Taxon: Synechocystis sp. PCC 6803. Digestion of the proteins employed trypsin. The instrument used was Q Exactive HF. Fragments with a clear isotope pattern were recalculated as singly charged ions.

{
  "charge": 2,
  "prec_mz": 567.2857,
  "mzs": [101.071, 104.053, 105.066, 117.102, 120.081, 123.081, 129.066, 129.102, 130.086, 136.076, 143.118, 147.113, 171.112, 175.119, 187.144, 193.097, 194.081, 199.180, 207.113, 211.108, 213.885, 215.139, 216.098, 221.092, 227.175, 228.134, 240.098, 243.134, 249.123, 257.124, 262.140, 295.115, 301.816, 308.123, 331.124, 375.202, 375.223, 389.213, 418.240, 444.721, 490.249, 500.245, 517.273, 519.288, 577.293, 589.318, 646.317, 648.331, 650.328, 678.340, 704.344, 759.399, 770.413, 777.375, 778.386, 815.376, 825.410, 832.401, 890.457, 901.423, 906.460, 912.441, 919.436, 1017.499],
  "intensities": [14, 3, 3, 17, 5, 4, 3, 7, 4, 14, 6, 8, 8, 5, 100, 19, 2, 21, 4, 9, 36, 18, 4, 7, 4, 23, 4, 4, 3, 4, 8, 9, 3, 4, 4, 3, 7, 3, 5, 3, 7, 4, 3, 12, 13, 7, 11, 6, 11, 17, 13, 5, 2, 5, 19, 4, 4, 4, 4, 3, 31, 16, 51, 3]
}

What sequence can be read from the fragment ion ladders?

A neutral mass of 1132.557 Da follows from the precursor at m/z 567.2857 with charge 2+.

y ladder from the C-terminus, baseline water + proton = 19.018:
y1 147.113: +128.095 = K
y2 262.140: +115.027 = D
y3 375.223: +113.083 = L/I
y4 490.249: +115.026 = D
y5 589.318: +99.069 = V
y6 704.344: +115.026 = D
y7 832.401: +128.057 = Q
y8 919.436: +87.035 = S
Going from the last y ion to the whole peptide (MH+): 214.13 = a gap that could be L/I + T

From these steps alone: (214.13 Da)SQDVDLDK. Each L may be isoleucine.

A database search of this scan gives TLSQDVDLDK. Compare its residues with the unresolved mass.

214.13: TL, 214.132 by calculation
Peptide mass: 1132.561 Da (calculated).

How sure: very high, 99%
Matched peaks: 101.071 imm Q; 129.102 y1-H2O; 130.086 y1-NH3; 147.113 y1; 187.144 a2; 215.139 b2; 262.140 y2; 331.124 internal-SQD; 375.223 y3; 490.249 y4; 589.318 y5; 704.344 y6; 815.376 y7-NH3; 832.401 y7; 901.423 y8-H2O; 919.436 y8